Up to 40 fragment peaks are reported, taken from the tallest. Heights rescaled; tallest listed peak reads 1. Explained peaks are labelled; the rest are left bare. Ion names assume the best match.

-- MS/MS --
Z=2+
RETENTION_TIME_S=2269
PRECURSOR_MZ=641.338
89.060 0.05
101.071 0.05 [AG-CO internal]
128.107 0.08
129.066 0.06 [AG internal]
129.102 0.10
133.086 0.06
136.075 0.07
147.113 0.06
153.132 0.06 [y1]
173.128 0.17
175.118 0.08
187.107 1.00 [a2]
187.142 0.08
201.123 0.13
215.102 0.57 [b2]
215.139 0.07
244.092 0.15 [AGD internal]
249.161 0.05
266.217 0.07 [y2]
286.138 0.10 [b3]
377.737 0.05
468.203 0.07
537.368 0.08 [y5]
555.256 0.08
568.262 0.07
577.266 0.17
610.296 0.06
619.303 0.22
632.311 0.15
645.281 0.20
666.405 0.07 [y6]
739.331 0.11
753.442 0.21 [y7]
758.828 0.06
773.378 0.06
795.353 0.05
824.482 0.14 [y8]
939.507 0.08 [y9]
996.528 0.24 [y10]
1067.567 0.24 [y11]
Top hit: DVAGDASESALLK(+6.02)
Conf.: 99%
Other contenders: -
Modified residues: a heavy SILAC label on K13
Chemical formula: C47[13C]6H90N14O22
Theoretical neutral mass: 1280.6555 Da
Precursor neutral mass: 1280.661 Da
Residues the ladder does not order: D1-V2, S9-L11

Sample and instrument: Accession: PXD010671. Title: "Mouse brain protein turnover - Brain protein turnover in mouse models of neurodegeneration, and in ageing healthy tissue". The sample originates from Mus musculus. The digestion used trypsin. Setup: Q Exactive, HCD.